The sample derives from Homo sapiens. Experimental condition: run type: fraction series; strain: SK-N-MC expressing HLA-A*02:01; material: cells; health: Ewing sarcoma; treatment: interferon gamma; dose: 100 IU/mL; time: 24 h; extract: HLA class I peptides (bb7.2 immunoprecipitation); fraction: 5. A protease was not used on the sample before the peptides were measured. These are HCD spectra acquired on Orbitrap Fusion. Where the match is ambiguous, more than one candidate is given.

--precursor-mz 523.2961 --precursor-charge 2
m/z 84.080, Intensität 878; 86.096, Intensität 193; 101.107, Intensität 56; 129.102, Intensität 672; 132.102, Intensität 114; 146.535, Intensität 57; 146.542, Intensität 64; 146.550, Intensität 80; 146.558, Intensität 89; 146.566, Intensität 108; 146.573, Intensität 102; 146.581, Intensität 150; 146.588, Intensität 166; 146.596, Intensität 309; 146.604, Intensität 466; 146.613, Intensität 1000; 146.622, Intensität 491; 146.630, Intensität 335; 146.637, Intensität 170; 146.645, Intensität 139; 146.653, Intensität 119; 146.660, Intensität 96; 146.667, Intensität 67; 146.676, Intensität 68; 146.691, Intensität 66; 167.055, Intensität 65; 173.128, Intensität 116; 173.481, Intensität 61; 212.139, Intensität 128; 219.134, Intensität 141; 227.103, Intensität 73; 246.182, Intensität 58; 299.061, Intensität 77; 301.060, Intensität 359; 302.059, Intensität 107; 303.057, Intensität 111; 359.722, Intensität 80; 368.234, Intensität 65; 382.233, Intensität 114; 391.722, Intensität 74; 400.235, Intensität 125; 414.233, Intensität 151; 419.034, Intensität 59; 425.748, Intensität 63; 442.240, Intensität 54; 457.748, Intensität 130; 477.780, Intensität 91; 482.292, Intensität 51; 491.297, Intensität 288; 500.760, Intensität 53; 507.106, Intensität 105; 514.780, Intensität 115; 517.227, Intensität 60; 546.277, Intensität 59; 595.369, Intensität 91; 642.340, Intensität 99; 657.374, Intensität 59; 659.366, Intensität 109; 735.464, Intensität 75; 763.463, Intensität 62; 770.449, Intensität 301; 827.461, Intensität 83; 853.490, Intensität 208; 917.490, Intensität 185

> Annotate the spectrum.
132.102 [y1 +L]; 219.134 [y2 +S]; 657.374 [y6]; 770.449 [y7 +I]; 917.490 [y8 +M(ox)]; 659.366 [b5]; 827.461 [b7 +PA]; 414.233 [b7^2]; 457.748 [b8^2 +S]; 853.490 [y8-CH4SO]; 212.139 [b2-CH4SO]; 595.369 [b5-CH4SO]; 642.340 [b5-NH3]; 763.463 [b7-CH4SO]; 101.107 [a1]; 491.297 [prec-CH4SO^2]; 514.780 [prec-NH3^2]; 84.080 [imm(K-NH3)]; 86.096 [imm(L/I)]

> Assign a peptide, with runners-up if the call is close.
KM(ox)IRNPASL, almost certain, 99%

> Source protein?
Ephrin type-B receptor 1 (EPHB1, P54762), residues 880 to 888; the same sequence is also encoded elsewhere (other genes: 1).